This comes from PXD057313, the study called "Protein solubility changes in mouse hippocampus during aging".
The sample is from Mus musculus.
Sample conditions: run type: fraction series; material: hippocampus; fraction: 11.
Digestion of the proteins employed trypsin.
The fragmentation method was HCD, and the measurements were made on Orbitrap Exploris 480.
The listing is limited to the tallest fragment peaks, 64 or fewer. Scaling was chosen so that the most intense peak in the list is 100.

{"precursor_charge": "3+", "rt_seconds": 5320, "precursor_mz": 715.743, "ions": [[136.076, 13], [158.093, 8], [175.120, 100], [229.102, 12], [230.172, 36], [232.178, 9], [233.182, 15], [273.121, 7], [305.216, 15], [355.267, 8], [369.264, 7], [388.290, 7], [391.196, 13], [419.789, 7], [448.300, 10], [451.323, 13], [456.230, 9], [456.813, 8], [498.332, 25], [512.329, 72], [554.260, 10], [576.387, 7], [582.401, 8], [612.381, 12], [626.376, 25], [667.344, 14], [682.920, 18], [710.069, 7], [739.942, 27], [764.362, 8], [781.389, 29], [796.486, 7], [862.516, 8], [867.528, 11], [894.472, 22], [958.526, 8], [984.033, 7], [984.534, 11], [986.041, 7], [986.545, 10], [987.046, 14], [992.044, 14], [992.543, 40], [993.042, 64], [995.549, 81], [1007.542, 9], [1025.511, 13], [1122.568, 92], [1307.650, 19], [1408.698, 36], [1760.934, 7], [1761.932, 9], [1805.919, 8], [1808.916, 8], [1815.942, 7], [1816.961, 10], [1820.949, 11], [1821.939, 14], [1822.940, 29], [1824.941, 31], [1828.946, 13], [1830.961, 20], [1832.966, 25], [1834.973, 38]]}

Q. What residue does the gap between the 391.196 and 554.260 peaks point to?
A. The two peaks differ by 163.064; this matches tyrosine (Y), residue mass 163.063.

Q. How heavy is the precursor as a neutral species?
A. Taking the proton mass 1.00728 off the m/z and then multiplying by 3 gives 2144.207 Da.

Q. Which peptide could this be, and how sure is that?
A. [+304.2071]-K[+304.2071]TGQPMINLYTDR, probability 99%

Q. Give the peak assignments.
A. 136.08 is Y immonium | 158.09 is y1-NH3 | 175.12 is y1 | 229.10 is int(PM) | 273.12 is y2-NH3 | 305.22 is tag ion | 369.26 is b1 2+ | 391.20 is y3 | 419.79 is b2 2+ | 448.30 is b3 2+ | 456.23 is int(PMIN) | 512.33 is b4 2+ | 554.26 is y4 | 626.38 is b6 2+ | 667.34 is y5 | 682.92 is b7 2+ | 710.07 is precursor-NH3 3+ | 739.94 is b8 2+ | 764.36 is y6-NH3 | 781.39 is y6 | 796.49 is b9 2+ | 894.47 is y7 | 1025.51 is y8 | 1122.57 is y9 | 1307.65 is y11 | 1408.70 is y12

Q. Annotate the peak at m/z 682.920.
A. It is b7 2+ at m/z 682.920: the first 7 residues (KTGQPMI), charge 2+.

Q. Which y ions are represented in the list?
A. y1, y3, y4, y5, y6, y7, y8, y9, y11 and y12.

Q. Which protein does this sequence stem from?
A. RNA-binding protein FUS (Fus, P56959), residues 309 to 321 (other genes whose proteins hold it: 2).

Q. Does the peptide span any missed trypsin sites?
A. 1, C-terminal to K1.